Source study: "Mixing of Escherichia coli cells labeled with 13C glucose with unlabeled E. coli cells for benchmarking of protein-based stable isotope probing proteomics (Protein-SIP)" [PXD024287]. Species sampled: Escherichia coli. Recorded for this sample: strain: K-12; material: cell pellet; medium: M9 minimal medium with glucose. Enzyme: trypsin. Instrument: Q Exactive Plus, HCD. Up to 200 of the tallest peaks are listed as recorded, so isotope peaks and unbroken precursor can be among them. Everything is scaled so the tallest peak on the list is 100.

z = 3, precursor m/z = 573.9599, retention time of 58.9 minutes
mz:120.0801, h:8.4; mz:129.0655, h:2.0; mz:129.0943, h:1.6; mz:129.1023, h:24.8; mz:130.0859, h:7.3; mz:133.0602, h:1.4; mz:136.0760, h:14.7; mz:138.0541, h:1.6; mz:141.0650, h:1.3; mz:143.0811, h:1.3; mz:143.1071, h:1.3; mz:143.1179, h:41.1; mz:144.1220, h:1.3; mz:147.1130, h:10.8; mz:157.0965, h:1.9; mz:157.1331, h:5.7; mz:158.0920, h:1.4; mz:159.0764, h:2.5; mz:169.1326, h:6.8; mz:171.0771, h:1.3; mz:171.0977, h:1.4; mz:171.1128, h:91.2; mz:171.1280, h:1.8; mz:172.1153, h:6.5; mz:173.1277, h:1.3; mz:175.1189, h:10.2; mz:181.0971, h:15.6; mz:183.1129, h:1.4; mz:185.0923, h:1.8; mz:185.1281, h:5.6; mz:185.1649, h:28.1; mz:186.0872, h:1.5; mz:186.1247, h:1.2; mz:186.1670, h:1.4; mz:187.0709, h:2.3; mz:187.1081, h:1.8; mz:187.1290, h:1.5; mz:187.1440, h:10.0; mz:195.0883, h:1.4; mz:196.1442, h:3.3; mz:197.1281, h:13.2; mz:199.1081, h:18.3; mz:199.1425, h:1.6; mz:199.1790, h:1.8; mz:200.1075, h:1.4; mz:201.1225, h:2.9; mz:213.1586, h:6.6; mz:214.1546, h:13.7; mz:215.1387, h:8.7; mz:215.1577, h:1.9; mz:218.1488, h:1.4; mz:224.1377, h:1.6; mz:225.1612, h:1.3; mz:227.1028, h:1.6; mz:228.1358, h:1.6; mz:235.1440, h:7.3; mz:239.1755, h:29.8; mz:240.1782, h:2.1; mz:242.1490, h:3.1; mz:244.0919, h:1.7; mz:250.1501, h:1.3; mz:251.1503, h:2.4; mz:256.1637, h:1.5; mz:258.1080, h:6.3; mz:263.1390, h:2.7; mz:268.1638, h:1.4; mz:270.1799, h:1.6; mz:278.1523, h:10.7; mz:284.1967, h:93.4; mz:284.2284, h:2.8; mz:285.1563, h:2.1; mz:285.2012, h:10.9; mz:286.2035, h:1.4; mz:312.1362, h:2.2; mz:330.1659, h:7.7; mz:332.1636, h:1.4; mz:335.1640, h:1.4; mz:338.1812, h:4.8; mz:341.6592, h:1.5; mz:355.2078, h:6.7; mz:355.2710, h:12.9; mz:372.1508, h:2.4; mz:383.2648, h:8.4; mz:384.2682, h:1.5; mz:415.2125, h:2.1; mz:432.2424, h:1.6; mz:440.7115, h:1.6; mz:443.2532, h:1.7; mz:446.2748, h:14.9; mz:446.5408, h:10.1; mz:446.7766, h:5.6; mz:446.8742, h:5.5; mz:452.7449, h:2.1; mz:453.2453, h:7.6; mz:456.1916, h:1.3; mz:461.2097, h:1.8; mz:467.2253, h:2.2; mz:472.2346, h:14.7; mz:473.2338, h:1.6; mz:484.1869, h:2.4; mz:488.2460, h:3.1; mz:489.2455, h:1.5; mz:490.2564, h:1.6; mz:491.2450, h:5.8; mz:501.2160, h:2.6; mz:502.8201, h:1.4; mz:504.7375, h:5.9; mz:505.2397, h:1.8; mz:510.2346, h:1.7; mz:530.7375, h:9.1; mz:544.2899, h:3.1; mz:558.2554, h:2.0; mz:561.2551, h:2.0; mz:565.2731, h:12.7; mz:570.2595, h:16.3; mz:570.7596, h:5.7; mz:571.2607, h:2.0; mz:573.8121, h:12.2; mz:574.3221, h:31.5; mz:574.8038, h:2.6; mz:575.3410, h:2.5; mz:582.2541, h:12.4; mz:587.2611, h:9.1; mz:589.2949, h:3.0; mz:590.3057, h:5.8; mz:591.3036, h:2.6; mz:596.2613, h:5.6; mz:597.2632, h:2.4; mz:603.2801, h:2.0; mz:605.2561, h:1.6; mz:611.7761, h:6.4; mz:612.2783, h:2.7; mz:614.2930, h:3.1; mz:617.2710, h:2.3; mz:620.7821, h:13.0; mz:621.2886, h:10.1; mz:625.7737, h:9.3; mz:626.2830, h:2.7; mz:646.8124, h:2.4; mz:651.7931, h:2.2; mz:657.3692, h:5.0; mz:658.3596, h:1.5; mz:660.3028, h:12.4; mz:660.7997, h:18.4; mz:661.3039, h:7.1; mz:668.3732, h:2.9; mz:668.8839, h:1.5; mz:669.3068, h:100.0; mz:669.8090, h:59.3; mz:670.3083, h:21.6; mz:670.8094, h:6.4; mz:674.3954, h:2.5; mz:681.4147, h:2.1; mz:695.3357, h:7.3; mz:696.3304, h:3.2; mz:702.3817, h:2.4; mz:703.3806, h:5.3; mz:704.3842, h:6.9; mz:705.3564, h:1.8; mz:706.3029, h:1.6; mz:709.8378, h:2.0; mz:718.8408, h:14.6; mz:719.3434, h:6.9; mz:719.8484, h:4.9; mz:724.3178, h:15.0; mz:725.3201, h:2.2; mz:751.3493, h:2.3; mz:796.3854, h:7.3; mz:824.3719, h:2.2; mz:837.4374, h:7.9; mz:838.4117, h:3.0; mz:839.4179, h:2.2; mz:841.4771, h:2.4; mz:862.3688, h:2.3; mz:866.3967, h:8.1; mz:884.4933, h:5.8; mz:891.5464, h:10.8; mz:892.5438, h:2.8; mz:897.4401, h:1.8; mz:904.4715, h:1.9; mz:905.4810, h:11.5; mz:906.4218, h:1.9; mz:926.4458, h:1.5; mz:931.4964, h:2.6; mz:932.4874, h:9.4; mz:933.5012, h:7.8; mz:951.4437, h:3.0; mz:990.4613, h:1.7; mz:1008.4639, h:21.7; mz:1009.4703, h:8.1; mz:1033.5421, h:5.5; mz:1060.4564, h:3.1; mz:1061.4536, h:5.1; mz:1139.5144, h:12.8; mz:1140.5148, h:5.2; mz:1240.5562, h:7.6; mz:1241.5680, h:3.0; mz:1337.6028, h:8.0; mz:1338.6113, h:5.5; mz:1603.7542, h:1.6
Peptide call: VALVPTMGNLHDGHMK, probability 0.99
Precursor error: -1.0 ppm
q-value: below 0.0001
Organism: Escherichia coli
Measured neutral mass: 1718.858 Da
Residues whose order the peaks leave open: V1-A2, N9-L10
Assigned peaks: y1-H2O = 129.1023 | y1-NH3 = 130.0859 | a2 = 143.1179 | a2+i = 144.1220 | y1 = 147.1130 | int. AL-CO = 157.1331 | int. VP-CO = 169.1326 | b2 = 171.1128 | b2+i = 172.1153 | int. PT-H2O = 181.0971 | int. AL = 185.1281 | int. LV-CO = 185.1649 | int. LV-CO+i = 186.1670 | int. GH = 195.0883 | int. VP = 197.1281 | int. PT = 199.1081 | int. LV = 213.1586 | int. NL = 228.1358 | int. LH = 251.1503 | y2 = 278.1523 | b3 = 284.1967 | int. GNL = 285.1563 | b3+i = 285.2012 | b3+2i = 286.2035 | a4 = 355.2710 | b4 = 383.2648 | b4+i = 384.2682 | y3 = 415.2125 | y8-H2O^2 = 467.2253 | y4 = 472.2346 | y4+i = 473.2338 | int. PTMGN = 501.2160 | y9^2 = 504.7375 | y9^2+i = 505.2397 | y10-H2O^2 = 561.2551 | y10^2 = 570.2595 | y10^2+i = 570.7596 | y10^2+2i = 571.2607 | y5 = 587.2611 | y11-H2O^2 = 611.7761 | y11-H2O^2+i = 612.2783 | int. PTMGNL = 614.2930 | y11^2 = 620.7821 | y11^2+i = 621.2886 | y12-H2O^2 = 660.3028 | y12-NH3^2 = 660.7997 | y12-NH3^2+i = 661.3039 | y12^2 = 669.3068 | y12^2+i = 669.8090 | y12^2+2i = 670.3083 | y12^2+3i = 670.8094 | y6-H2O = 706.3029 | y13-H2O^2 = 709.8378 | y13^2 = 718.8408 | y13^2+i = 719.3434 | y13^2+2i = 719.8484 | y6 = 724.3178 | y6+i = 725.3201 | y8 = 951.4437 | y9-H2O = 990.4613 | y9 = 1008.4639 | y9+i = 1009.4703 | y10 = 1139.5144 | y10+i = 1140.5148 | y11 = 1240.5562 | y11+i = 1241.5680 | y12 = 1337.6028 | y12+i = 1338.6113 | y15-NH3 = 1603.7542
Looks chimeric with: ITDIITPSER, charge 2, m/z 572.81; its peaks: y1 = 175.1189 | b2 = 215.1387 | b3 = 330.1659 | b4 = 443.2532 | y4 = 488.2460 | y5 = 589.2949 | y6 = 702.3817